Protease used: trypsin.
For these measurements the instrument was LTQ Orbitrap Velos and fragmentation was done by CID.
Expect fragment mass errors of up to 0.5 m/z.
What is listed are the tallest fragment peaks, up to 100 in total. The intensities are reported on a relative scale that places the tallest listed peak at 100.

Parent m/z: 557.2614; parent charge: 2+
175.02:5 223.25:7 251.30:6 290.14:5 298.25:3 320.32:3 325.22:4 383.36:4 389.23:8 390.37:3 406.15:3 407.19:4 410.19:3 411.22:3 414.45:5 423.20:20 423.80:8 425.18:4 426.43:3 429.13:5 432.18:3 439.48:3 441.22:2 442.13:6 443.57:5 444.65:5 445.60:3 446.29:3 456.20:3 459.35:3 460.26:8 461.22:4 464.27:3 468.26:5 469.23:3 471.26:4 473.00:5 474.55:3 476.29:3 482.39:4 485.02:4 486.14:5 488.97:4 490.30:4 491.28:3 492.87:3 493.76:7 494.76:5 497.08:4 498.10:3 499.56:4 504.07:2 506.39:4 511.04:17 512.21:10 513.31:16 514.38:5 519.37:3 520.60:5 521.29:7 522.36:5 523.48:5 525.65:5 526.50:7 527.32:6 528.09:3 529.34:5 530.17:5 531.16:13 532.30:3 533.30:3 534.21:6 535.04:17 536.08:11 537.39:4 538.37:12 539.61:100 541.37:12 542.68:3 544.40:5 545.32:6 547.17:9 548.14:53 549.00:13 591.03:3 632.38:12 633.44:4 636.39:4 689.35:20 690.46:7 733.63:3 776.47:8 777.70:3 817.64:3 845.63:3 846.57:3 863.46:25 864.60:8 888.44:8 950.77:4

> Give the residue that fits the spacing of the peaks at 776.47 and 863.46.
The peaks are 86.99 apart, matching serine (S) with residue mass 87.03.

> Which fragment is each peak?
y2: 290.14
y3: 389.23
y4: 460.26
y5: 531.16
y6: 632.38
y7: 689.35
y8: 776.47
y9: 863.46
b4: 425.18
y5-H2O: 513.31
y9-H2O²⁺: 423.20
b4-H2O: 407.19
b5-H2O: 464.27
p-H2O²⁺: 548.14
y5-H2O iso1: 514.38
y5 iso1: 532.30
y6 iso1: 633.44
y7 iso1: 690.46
y9 iso1: 864.60

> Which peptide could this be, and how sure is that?
YSSSGTAAVDR
Confidence: confident

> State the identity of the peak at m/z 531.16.
Identity of m/z 531.16: y5 - the last 5 residues (AAVDR), charge 1+.

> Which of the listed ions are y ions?
y2, y3, y4, y5, y6, y7, y8 and y9.